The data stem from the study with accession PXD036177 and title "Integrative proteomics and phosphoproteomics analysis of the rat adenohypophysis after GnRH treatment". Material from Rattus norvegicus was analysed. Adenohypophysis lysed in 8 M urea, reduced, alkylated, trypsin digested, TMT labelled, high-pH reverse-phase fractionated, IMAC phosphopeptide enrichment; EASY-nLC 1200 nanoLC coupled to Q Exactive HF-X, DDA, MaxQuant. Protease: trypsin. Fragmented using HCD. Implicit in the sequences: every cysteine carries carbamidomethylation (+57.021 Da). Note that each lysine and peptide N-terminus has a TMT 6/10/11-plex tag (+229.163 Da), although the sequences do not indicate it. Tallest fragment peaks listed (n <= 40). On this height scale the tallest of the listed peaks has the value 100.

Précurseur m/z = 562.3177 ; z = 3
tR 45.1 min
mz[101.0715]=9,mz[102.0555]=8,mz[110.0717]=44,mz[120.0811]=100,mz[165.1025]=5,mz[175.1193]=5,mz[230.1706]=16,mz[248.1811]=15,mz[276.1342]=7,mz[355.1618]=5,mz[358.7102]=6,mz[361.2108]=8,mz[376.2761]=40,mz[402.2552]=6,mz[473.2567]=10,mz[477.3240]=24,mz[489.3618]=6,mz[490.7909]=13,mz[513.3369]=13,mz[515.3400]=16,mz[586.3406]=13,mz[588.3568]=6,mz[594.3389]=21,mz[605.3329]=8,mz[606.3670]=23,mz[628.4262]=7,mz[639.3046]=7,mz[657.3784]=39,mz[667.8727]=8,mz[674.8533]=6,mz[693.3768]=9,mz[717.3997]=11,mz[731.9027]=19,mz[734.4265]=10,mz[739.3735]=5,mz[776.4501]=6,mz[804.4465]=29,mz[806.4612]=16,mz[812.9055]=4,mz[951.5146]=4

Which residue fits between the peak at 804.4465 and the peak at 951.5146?
The residue matching the gap of 147.0681 is phenylalanine (F), residue mass 147.0684.

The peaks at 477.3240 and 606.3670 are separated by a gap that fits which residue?
Delta = 129.0430; match: glutamate (E) (residue mass 129.0426).

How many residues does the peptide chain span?
The peptide is 10 residues long.

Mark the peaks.
376.2761 y1 | 477.3240 y2 | 606.3670 y3 | 734.4265 y4 | 473.2567 b2 | 586.3406 b3 | 657.3784 b4 | 804.4465 b5 | 951.5146 b6 | 588.3568 y3-18 | 717.3997 y4-17 | 358.7102 y4-18(2+) | 776.4501 a5 | 276.1342 int FQ | 101.0715 imm Q | 102.0555 imm E | 120.0811 imm F | 230.1706 tag ion

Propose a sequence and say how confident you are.
QDLAFFQETK
Estimated probability: 0.99
Could also be: nothing close

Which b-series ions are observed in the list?
b2, b3, b4, b5 and b6.